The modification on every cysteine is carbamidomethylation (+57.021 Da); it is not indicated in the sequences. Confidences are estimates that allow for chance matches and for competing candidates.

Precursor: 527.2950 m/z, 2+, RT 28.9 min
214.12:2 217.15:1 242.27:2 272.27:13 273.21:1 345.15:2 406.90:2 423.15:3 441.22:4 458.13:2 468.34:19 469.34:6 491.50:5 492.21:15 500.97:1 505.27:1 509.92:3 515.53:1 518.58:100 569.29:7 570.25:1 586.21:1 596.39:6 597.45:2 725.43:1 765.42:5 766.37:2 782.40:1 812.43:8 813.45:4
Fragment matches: y2 272.27, y4 468.34, y5 596.39, y7 812.43, b4-NH3 441.22, b5-NH3 569.29, b7-NH3 765.42, p-H2O²⁺ 518.58, y4 13C 469.34, b5-NH3 13C 570.25, y5 13C 597.45, b7-NH3 13C 766.37, y7 13C 813.45
Candidate peptides: {"QISEQPVPR": "99%"}
Mods: none; Mass error: +13.3 ppm; Intensity explained: 79%; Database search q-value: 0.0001

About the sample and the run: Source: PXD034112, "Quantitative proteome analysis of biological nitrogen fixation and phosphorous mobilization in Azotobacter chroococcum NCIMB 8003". Label-free quantitative proteomics of the free-living diazotroph Azotobacter chroococcum grown under nitrogen-fixing (diazotrophic) and/or phosphorus-mobilizing conditions. Cells were sampled at matched growth and consumption rates to compare proteome changes between conditions. The dataset was later reanalysed to test how statistical methods affect functional enrichment. Sample conditions: organism: Azotobacter chroococcum; strain: NCIMB 8003; material: cells. enzyme=trypsin. The instrument in this experiment was Orbitrap Fusion; ions were fragmented by CID. Expect fragment mass errors of up to 0.5 m/z.